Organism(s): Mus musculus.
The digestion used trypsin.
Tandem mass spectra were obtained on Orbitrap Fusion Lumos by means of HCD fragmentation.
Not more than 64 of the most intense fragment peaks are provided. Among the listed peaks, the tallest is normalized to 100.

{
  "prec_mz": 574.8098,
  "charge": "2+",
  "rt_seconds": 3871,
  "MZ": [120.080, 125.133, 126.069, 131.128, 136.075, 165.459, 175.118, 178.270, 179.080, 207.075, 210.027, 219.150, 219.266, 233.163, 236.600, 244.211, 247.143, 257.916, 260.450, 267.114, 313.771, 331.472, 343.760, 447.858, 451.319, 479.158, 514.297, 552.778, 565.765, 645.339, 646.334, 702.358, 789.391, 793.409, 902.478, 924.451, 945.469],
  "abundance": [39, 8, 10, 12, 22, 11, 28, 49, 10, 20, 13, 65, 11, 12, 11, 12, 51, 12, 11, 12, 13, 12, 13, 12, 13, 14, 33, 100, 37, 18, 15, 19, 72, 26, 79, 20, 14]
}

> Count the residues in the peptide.
10 amino acid residues.

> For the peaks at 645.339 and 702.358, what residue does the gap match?
The observed gap, 57.019, agrees with the residue mass of glycine (G), 57.021.

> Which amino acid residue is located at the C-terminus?
R, that is, arginine.

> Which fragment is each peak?
  175.118 y1 +R
  514.297 y4 +PEL
  645.339 y5 +M
  702.358 y6 +G
  789.391 y7 +S
  902.478 y8 +L
  247.143 b2 +VF
  219.150 a2
  120.080 immonium F

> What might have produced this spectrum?
VFLSGMPELR, probability 99%